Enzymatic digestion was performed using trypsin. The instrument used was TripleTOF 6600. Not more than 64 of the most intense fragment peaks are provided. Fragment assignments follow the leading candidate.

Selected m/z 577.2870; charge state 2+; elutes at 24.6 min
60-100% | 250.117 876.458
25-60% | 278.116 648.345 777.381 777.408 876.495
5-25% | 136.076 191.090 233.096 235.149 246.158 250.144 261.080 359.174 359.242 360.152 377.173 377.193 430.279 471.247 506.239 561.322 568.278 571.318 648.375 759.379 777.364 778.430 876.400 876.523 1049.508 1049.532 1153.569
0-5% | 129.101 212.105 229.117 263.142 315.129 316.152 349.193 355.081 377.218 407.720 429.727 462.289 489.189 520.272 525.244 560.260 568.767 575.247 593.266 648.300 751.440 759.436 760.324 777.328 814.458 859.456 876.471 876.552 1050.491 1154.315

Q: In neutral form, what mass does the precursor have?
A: The m/z less the proton mass (1.00728), all multiplied by 2, is 1152.559 Da.

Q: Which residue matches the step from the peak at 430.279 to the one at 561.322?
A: The residue mass of methionine (M) is 131.040, which matches the gap of 131.043.

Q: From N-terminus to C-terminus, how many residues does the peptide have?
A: Number of residues: 10.

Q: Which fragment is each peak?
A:
mz,ion
876.458,y8
250.117,a2
777.381,y7
278.116,b2
648.345,y6
561.322,y5
136.076,imm(Y)
430.279,y4
1153.569,parent
759.379,y7-18
246.158,y2
360.152,b3-17
359.174,b3-18
568.278,parent-18^2+
359.242,y3
429.727,y8-18^2+
520.272,y9^2+
349.193,a3
575.247,b5-18
568.767,parent-17^2+
229.117,int. VE
489.189,b4-17
593.266,b5
777.328,b7-18
859.456,y8-17
263.142,int. YV
316.152,int. VES

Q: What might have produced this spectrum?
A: NYVESMAIAR, 99%

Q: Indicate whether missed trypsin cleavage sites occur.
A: Missed sites: 0.

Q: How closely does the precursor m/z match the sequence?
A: Expected m/z 577.2871; deviation -0.3 ppm.